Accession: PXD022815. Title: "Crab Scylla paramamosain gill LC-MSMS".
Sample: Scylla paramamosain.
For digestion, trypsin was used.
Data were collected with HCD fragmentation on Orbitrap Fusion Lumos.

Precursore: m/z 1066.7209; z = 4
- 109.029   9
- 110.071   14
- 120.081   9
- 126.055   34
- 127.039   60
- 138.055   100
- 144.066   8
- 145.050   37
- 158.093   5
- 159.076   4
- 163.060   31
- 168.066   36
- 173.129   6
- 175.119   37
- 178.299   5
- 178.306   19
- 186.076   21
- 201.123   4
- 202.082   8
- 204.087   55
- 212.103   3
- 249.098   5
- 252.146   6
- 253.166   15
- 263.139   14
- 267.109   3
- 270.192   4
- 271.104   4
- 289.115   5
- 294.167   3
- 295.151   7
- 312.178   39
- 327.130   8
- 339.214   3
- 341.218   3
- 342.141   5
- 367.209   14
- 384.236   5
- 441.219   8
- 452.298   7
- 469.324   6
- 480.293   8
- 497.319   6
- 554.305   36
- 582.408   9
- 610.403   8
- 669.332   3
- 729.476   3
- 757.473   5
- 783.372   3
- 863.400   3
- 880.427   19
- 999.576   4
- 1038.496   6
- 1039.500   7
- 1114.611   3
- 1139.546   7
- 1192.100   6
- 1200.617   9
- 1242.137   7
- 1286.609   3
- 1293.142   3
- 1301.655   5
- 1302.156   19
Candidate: unknown
Neutral mass: 4262.854 Da